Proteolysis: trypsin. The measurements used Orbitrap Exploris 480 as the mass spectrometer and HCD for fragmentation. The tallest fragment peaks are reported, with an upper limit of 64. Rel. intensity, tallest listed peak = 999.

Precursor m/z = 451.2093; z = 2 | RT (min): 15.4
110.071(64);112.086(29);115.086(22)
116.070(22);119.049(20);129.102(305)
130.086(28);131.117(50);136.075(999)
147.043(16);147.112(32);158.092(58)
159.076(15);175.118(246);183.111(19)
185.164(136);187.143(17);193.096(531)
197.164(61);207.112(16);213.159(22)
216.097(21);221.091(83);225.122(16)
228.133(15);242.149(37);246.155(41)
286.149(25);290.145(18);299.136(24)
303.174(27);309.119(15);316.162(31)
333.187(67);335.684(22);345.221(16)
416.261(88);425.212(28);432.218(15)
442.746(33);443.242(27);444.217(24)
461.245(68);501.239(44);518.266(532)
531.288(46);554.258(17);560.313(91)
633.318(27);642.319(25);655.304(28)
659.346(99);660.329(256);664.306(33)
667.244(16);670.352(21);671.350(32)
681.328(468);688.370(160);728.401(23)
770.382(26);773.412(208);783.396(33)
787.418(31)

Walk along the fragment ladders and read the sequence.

The neutral mass is 900.404 Da for the 2+ precursor at m/z 451.2093.

Beginning at water plus a proton (19.018), read the y ions from the C-terminus:
y1 175.118: +156.100 = R
y2 246.155: +71.037 = A
y3 333.187: +87.032 = S
y4 461.245: +128.058 = Q
y5 518.266: +57.021 = G
y6 681.328: +163.062 = Y
From the last y ion to the intact peptide (MH+): 220.08 = possibly G + Y (order not shown)

From these steps alone: [220.08]YGQSAR.

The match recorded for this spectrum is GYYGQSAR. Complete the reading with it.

220.08 = GY (calculated 220.085)
Its calculated mass is 900.409 Da, and the precursor gives 900.404.

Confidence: very high
Interpreted peaks: imm(R-NH3) (112.09) | imm(Y) (136.08) | y1-NH3 (158.09) | SA internal (159.08) | y1 (175.12) | a2 (193.10) | QS internal (216.10) | b2 (221.09) | y2 (246.16) | y3-NH3 (316.16) | y3 (333.19) | y4-NH3 (444.22) | y4 (461.25) | y5-NH3 (501.24) | y5 (518.27) | y6-NH3 (664.31) | y6 (681.33)